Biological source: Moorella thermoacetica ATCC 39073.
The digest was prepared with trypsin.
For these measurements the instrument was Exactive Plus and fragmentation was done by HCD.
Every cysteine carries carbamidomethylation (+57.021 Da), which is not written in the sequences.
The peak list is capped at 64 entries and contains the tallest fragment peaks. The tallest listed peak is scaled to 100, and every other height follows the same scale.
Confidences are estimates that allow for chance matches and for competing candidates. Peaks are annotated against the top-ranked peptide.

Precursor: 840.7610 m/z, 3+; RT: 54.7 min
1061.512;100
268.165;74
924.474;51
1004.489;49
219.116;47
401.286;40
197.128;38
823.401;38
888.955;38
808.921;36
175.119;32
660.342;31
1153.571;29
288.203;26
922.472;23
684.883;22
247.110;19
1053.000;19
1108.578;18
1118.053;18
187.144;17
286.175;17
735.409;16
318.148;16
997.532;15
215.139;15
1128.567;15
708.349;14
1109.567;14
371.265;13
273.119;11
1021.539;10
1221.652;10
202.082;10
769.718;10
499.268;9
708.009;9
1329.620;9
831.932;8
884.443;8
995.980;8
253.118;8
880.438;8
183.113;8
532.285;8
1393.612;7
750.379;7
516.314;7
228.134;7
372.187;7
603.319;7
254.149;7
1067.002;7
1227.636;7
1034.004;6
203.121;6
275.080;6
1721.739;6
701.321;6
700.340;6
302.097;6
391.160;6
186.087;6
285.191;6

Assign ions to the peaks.
175.119,y1
288.203,y2
401.286,y3
516.314,y4
684.883,y11++
735.409,y12++
888.955,y14++
924.474,y15++
1004.489,y16++
1061.512,y17++
1118.053,y18++
1153.571,y19++
215.139,b2
286.175,b3
880.438,y14-NH3++
995.980,y16-NH3++
1053.000,y17-NH3++
197.128,b2-H2O
268.165,b3-H2O
187.144,a2
228.134,IN internal
275.080,NC internal
372.187,NKE internal

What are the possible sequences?
LTAINCACFTPNKERVEDILR
Assignment confidence: 99%

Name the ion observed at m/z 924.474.
The identity of the m/z 924.474 peak is y15++: the last 15 residues (ACFTPNKERVEDILR), charge 2+.

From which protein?
2-hydroxyglutaryl-CoA dehydratase, D-component (Moth_1418, Q2RIK8), residues 349 to 369.

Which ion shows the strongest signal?
m/z 1061.512 is assigned as y17++, that is, the last 17 residues (NCACFTPNKERVEDILR), charge 2+.

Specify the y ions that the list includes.
y1, y2, y3, y4, y11, y12, y14, y15, y16, y17, y18 and y19.